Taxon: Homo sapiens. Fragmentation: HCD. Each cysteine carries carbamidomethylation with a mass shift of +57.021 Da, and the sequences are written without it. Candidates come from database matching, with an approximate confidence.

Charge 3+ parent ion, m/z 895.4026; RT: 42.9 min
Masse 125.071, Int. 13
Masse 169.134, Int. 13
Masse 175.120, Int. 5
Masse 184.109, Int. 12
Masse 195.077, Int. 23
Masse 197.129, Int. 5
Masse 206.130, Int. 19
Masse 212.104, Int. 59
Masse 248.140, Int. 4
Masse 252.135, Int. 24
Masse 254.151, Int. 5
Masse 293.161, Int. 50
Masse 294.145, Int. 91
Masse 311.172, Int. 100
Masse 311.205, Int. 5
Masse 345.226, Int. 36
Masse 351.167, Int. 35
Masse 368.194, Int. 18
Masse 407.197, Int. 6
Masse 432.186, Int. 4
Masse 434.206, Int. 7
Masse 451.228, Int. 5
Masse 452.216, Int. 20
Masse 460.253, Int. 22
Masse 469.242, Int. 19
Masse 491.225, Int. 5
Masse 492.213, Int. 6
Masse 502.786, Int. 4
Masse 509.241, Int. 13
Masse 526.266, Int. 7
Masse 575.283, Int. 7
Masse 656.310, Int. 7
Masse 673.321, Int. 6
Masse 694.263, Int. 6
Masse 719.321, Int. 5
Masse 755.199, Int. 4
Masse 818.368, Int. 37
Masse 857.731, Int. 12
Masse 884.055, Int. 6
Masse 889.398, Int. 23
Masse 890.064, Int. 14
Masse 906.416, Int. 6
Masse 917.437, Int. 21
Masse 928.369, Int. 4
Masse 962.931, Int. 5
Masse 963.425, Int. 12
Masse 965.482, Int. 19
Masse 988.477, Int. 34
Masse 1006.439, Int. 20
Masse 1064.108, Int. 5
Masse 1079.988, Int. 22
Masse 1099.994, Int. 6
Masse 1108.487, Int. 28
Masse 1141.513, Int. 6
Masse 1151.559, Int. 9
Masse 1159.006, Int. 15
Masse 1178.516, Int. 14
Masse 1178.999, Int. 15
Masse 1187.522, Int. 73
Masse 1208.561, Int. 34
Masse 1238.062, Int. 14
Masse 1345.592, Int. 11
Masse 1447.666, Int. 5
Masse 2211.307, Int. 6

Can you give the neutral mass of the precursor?
The value is 2683.186 Da, the product of (m/z − 1.00728) and 3.

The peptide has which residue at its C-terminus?
Arginine (R).

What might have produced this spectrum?
* NPVGTGFSFTDDTHGYAVNEDDVAR (confident)

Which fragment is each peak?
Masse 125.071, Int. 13 n/a
Masse 169.134, Int. 13 internal PV-CO
Masse 175.120, Int. 5 y1
Masse 184.109, Int. 12 a2
Masse 195.077, Int. 23 b2-NH3
Masse 197.129, Int. 5 internal PV
Masse 206.130, Int. 19 n/a
Masse 212.104, Int. 59 b2
Masse 248.140, Int. 4 n/a
Masse 252.135, Int. 24 n/a
Masse 254.151, Int. 5 internal PVG
Masse 293.161, Int. 50 b3-H2O
Masse 294.145, Int. 91 b3-NH3
Masse 311.172, Int. 100 b3
Masse 311.205, Int. 5 n/a
Masse 345.226, Int. 36 y3
Masse 351.167, Int. 35 b4-NH3
Masse 368.194, Int. 18 b4
Masse 407.197, Int. 6 n/a
Masse 432.186, Int. 4 n/a
Masse 434.206, Int. 7 n/a
Masse 451.228, Int. 5 b5-H2O
Masse 452.216, Int. 20 b5-NH3
Masse 460.253, Int. 22 y4
Masse 469.242, Int. 19 b5
Masse 491.225, Int. 5 n/a
Masse 492.213, Int. 6 n/a
Masse 502.786, Int. 4 n/a
Masse 509.241, Int. 13 b6-NH3
Masse 526.266, Int. 7 b6
Masse 575.283, Int. 7 y5
Masse 656.310, Int. 7 b7-NH3
Masse 673.321, Int. 6 n/a
Masse 694.263, Int. 6 n/a
Masse 719.321, Int. 5 n/a
Masse 755.199, Int. 4 n/a
Masse 818.368, Int. 37 y7
Masse 857.731, Int. 12 n/a
Masse 884.055, Int. 6 n/a
Masse 889.398, Int. 23 y16^2
Masse 890.064, Int. 14 n/a
Masse 906.416, Int. 6 n/a
Masse 917.437, Int. 21 y8
Masse 928.369, Int. 4 n/a
Masse 962.931, Int. 5 y17^2
Masse 963.425, Int. 12 n/a
Masse 965.482, Int. 19 n/a
Masse 988.477, Int. 34 y9
Masse 1006.439, Int. 20 y18^2
Masse 1064.108, Int. 5 n/a
Masse 1079.988, Int. 22 y19^2
Masse 1099.994, Int. 6 n/a
Masse 1108.487, Int. 28 y20^2
Masse 1141.513, Int. 6 n/a
Masse 1151.559, Int. 9 n/a
Masse 1159.006, Int. 15 y21^2
Masse 1178.516, Int. 14 y22-H2O^2
Masse 1178.999, Int. 15 y22-NH3^2
Masse 1187.522, Int. 73 y22^2
Masse 1208.561, Int. 34 y11
Masse 1238.062, Int. 14 n/a
Masse 1345.592, Int. 11 n/a
Masse 1447.666, Int. 5 n/a
Masse 2211.307, Int. 6 n/a

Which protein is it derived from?
Probable serine carboxypeptidase CPVL (CPVL, Q9H3G5), residues 153 to 177.

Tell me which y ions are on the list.
y1, y3, y4, y5, y7, y8, y9, y11, y16, y17, y18, y19, y20, y21 and y22.

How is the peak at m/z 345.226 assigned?
For m/z 345.226, the assignment is y3: the last 3 residues (VAR), charge 1+.

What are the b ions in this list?
b2, b3, b4, b5 and b6.